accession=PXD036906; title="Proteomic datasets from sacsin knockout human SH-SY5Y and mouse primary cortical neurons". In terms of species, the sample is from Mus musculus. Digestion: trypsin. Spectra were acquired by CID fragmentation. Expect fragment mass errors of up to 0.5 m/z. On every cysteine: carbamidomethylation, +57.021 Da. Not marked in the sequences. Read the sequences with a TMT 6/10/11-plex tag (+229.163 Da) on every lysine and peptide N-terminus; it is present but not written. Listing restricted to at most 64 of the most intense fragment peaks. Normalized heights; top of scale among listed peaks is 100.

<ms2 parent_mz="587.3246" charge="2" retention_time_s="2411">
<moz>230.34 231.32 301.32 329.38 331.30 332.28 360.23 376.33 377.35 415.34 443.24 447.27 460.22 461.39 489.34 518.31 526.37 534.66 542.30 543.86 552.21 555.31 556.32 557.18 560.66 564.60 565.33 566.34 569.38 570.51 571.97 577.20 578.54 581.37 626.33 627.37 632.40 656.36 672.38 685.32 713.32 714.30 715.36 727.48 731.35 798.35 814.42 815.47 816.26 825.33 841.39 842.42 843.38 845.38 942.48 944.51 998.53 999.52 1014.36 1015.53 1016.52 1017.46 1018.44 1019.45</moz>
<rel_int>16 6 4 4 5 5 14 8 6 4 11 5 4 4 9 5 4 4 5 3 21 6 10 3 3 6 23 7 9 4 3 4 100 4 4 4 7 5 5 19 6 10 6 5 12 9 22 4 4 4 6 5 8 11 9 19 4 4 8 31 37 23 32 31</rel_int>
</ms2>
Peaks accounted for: 360.23 is y3, 415.34 is a2, 443.24 is b2, 489.34 is y4, 556.32 is b3, 557.18 is b3 M+1, 578.54 is parent-H2O++, 685.32 is b4, 713.32 is y6-H2O, 714.30 is y6-NH3, 715.36 is y6-NH3 M+1, 731.35 is y6, 814.42 is b5, 815.47 is b5 M+1, 845.38 is y7, 942.48 is b6, 999.52 is b7
Match: VNLEEQGR
Chance of being right: 99%
Competing matches: nothing close
Formula: C46[13C]4H85N14[15N]O17
Protein's organism: Mus musculus